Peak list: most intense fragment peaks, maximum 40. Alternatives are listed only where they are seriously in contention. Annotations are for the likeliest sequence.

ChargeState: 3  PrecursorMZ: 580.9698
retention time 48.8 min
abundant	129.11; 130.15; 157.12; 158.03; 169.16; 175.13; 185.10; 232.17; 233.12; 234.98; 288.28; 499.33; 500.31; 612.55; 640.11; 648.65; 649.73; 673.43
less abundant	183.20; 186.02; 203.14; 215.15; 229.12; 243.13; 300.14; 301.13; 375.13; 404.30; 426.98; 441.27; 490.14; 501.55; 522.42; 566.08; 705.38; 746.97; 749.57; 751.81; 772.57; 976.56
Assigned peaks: a2 or y1-H2O at 157.12, y1 at 175.13, b2 at 185.10, y2 at 288.28, y4 at 499.33, y4 M+1 at 500.31, y5 at 612.55, y11^2 at 648.65, y12^2 at 705.38, y6 at 749.57
Proposed sequence: IAM[+15.9949]IEESTTHLPNLR (confidence 99%)
Formula: C74H125N21O25S
Theoretical neutral mass: 1739.8876 Da
Error: -0.0 ppm
Protein match: Phosphopantetheine adenylyltransferase (coaD, A0QV16)
Protein positions: 51-65
Precursor neutral mass: 1739.888 Da

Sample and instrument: Organism: Mycolicibacterium smegmatis. Recorded for this sample: material: whole cells; medium: Middlebrook 7H9; time: mid-exponential phase (OD600 0.8); genotype: wild type. The proteins underwent trypsin digestion. The peptides were measured on Orbitrap Fusion. Fragment tolerance: 0.5 m/z.